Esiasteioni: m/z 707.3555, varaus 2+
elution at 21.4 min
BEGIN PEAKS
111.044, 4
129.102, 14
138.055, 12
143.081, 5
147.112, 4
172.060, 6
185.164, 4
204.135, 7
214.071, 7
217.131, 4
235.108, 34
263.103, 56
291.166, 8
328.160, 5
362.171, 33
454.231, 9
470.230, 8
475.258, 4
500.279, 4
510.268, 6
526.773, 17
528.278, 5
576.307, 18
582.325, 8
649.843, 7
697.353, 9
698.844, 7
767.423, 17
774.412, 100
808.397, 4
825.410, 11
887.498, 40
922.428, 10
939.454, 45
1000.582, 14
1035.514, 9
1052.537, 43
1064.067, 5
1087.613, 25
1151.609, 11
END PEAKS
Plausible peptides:
* DFVLNQDKYSGK (prob. 0.99)
Molecular formula: C63H96N16O21 | Calculated monoisotopic mass: 1412.6936 Da | Explained intensity: 58% | Backbone bonds with an ion: 11 of 11 | Source protein: 3-isopropylmalate dehydratase small subunit (Celly_2758, F0RAZ8)
Fragment assignments:
129.102: y1-H2O
147.112: y1
204.135: y2
235.108: a2
263.103: b2
291.166: y3
362.171: b3
454.231: y4
470.230: y8++
475.258: b4
526.773: y9++
576.307: y10++
582.325: y5
649.843: y11++
697.353: y6
698.844: prec-NH3++
825.410: y7
922.428: y8-NH3
939.454: y8
1035.514: y9-NH3
1052.537: y9
1151.609: y10
Further peaks fit a co-eluting peptide: AAGQSIIPTTTGAAR (2+, m/z 707.89): b2 143.081, b4 328.160, b6 528.278, y8 774.412, y9 887.498, y10 1000.582, y11 1087.613

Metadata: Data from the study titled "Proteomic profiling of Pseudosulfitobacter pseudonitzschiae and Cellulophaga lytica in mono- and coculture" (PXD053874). The study covers Cellulophaga lytica and Pseudosulfitobacter pseudonitzschiae. Conditions of this sample: material: cells from agar colonies; medium: RMAR agar (1.2% agar). Peptides were produced with trypsin as the protease. Instrument = Orbitrap Exploris 480; fragmentation = HCD.